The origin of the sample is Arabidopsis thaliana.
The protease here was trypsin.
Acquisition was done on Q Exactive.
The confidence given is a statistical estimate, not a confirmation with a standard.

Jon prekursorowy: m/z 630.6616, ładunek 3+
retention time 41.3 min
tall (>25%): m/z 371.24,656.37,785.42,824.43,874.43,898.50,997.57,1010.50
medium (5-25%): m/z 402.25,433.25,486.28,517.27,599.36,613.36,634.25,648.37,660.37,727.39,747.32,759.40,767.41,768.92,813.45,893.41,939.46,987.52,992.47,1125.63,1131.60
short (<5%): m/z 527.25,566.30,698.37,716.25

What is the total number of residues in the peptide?
It contains 17 residues.

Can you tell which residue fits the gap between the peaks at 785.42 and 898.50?
The observed gap, 113.08, agrees with the residue mass of leucine or isoleucine (L/I), 113.08.

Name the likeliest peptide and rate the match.
GYSSEQIQVLEGLDPVR (prob. 0.99)

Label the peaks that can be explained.
y(3)+ = 371.24; y(4)+ = 486.28; y(5)+ = 599.36; b(6)-H2O+ = 634.25; y(6)+ = 656.37; y(7)-H2O+ = 767.41; y(7)+ = 785.42; b(8)+ = 893.41; y(8)+ = 898.50; b(9)+ = 992.47; y(9)+ = 997.57; y(10)+ = 1125.63
Likely co-fragmented peptide: SKAPC[Carbamidomethyl]IVFIDEIDAVGR, charge 3, m/z 630.67; its peaks: y(4)+ = 402.25; y(7)+ = 759.40; y(9)+ = 987.52; b(10)+ = 1131.60